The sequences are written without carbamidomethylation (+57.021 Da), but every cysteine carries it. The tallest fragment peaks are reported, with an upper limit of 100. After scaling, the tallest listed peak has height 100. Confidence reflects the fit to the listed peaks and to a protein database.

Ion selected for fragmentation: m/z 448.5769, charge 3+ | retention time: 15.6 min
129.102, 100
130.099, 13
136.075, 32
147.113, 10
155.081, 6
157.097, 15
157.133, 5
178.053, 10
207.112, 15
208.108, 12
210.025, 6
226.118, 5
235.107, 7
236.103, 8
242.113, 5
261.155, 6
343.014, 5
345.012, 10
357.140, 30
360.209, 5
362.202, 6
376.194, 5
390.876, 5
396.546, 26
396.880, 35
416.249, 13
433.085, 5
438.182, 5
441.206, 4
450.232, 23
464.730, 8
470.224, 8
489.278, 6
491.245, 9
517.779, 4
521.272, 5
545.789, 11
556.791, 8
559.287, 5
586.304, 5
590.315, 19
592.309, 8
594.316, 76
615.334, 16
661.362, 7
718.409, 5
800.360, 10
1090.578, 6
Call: GVPGSDIKVETNK
Confidence in the match: very strong
Calculated mass: 1342.7092 Da | Mass error: -0.3 ppm | Share of listed intensity explained: 59% | Cleavages seen: 9 of 12 | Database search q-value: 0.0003 | Residues whose order the peaks leave open: G1-V2, G4-D6
Matched peaks:
129.102 a2
147.113 y1
155.081 internal PG
157.097 b2
242.113 internal PGS
261.155 y2
357.140 internal PGSD
362.202 y3
396.546 y11³⁺
396.880 y11³⁺ M+1
416.249 y7²⁺
470.224 internal PGSDI
491.245 y4
545.789 y10²⁺
590.315 y5
594.316 y11²⁺
718.409 y6
1090.578 y10

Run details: Conditions of this sample: material: biological traces on historical clothing; extract: SDS-PAGE single band, trypsin digest. The protease here was trypsin. The measurements were made on Orbitrap Astral.